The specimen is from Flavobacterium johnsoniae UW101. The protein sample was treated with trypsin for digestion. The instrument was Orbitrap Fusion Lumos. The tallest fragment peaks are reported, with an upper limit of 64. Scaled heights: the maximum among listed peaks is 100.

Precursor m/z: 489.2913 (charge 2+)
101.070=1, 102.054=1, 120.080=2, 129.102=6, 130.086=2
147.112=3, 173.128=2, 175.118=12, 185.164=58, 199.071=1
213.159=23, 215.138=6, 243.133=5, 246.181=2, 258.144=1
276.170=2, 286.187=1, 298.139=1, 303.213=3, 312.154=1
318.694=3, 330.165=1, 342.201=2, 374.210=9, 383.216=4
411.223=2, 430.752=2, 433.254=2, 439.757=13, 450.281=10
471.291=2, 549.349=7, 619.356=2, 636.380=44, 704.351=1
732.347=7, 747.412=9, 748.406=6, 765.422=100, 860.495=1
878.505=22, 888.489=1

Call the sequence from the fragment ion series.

Charge 2+ and m/z 489.2913 put the neutral mass of the precursor at 976.568 Da.

y ions in order from the C-terminus, measured from water plus a proton (19.018):
y1 175.118: +156.100 = R
y2 303.213: +128.095 = K
y3 450.281: +147.068 = F
y4 549.349: +99.068 = V
y5 636.380: +87.031 = S
y6 765.422: +129.042 = E
y7 878.505: +113.083 = L/I
MH+ - last y ion: 99.07 = V

Here is the b series, read from the N-terminus and starting from a proton (1.007):
b2 213.159: +212.152 = a gap consistent with L/I + V
b3 342.201: +129.042 = E

The spectrum is assigned to VLESVFKR, calculated mass 976.571 Da. Telling L from I takes more than these masses.

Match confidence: 99%
Interpreted peaks: 175.12 [y1]; 303.21 [y2]; 450.28 [y3]; 549.35 [y4]; 636.38 [y5]; 318.69 [y5^2]; 765.42 [y6]; 383.22 [y6^2]; 878.51 [y7]; 439.76 [y7^2]; 213.16 [b2]; 342.20 [b3]; 286.19 [y2-NH3]; 433.25 [y3-NH3]; 619.36 [y5-NH3]; 747.41 [y6-H2O]; 374.21 [y6-H2O^2]; 860.50 [y7-H2O]; 430.75 [y7-H2O^2]; 411.22 [b4-H2O]; 185.16 [a2]; 215.14 [int(LE-CO)]; 243.13 [int(LE)]; 276.17 [int(FK)]; 312.15 [int(LES-H2O)]; 330.17 [int(LES)]; 102.05 [Imm-E]; 120.08 [Imm-F]